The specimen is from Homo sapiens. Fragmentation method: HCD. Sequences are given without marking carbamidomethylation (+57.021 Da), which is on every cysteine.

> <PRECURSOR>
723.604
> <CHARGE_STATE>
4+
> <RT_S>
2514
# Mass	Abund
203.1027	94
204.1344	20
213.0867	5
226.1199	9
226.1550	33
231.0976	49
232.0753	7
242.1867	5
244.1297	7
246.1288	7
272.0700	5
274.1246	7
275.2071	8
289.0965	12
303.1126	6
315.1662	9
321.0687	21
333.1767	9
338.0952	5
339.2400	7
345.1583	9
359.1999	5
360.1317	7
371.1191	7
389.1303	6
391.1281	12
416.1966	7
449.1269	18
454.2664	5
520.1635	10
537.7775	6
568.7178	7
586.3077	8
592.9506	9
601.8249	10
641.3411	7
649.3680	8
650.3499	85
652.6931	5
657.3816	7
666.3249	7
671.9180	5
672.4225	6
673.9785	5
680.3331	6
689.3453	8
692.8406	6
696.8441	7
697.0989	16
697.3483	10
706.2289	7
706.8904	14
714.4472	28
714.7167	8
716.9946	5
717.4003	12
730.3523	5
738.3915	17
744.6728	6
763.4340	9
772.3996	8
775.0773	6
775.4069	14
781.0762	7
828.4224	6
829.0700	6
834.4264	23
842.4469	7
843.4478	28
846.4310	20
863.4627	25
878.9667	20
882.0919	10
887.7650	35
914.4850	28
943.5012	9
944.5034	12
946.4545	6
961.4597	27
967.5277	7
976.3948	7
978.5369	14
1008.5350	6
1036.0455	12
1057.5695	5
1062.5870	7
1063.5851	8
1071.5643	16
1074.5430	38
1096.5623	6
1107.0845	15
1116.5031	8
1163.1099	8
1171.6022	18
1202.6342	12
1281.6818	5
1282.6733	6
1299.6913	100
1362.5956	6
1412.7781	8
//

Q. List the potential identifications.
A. TECCQAADKAACLLPKLDELRDEGK
Chance of being right: 90%

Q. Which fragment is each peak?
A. 203.10: a2, 204.13: y2, 213.09: b2-H2O, 226.16: int PK, 231.10: b2, 232.08: int AC, 242.19: int KL, 244.13: int DK, 246.13: int CL-CO, 274.12: int CL, 289.10: int CQ, 303.11: int AAC, 315.17: y3-H2O, 321.07: int CC, 333.18: y3, 339.24: int LPK, 345.16: int ACL, 359.20: y6++, 360.13: int CQA, 391.13: b3, 416.20: int AACL, 449.13: int CCQ, 454.27: int PKLD, 520.16: int CCQA, 537.78: y9++, 586.31: y15+++, 601.82: y10++, 641.34: y11-H2O++, 650.35: y11++, 652.69: y17+++, 706.89: y12++, 714.72: y19+++, 738.39: y20+++, 763.43: y13++, 781.08: y21+++, 828.42: y7-H2O, 834.43: y22+++, 843.45: y14++, 846.43: y7, 878.97: y15++, 887.77: y23+++, 914.49: y16++, 961.46: y8, 978.54: y17++, 1036.05: y18++, 1071.56: y19++, 1074.54: y9, 1107.08: y20++, 1202.63: y10, 1281.68: y11-H2O, 1282.67: y11-NH3, 1299.69: y11, 1412.78: y12

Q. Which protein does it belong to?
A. Albumin (ALB, P02768), residues 190 to 214.

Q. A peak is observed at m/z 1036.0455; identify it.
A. Ion: y18++. m/z: 1036.0455. Corresponds to the last 18 residues (DKAACLLPKLDELRDEGK), charge 2+.

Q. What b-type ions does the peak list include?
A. b2 and b3.